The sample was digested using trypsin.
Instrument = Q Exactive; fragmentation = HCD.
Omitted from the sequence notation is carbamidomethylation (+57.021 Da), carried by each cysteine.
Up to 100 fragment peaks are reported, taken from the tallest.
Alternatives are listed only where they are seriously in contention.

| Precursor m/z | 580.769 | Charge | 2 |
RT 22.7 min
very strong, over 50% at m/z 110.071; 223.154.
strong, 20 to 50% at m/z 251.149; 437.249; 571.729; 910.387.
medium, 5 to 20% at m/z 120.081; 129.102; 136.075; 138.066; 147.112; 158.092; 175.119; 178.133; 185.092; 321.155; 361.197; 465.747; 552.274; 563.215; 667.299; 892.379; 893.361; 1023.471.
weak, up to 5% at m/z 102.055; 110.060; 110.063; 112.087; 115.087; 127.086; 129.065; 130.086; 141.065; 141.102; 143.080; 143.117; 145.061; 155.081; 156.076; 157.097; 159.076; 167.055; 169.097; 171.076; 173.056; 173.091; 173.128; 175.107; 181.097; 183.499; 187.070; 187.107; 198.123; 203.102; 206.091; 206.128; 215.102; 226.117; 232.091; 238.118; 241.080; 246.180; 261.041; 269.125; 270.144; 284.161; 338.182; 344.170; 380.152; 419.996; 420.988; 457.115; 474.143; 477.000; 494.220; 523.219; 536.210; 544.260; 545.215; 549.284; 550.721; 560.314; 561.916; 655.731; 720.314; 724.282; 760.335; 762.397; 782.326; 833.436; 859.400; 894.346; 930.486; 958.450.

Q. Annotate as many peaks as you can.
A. 110.071: immonium H; 112.087: immonium R-NH3; 136.075: immonium Y; 158.092: y1-NH3; 175.119: y1; 187.107: DV-CO internal; 215.102: DV internal; 223.154: a2; 251.149: b2; 321.155: y2-NH3; 338.182: y2; 361.197: b3-H2O; 437.249: y3; 474.143: QDDD internal; 552.274: y4; 667.299: y5; 724.282: b6; 782.326: y6; 892.379: y7-H2O; 893.361: y7-NH3; 910.387: y7; 1023.471: y8

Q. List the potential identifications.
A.
1. HIQDDDVYR: 99%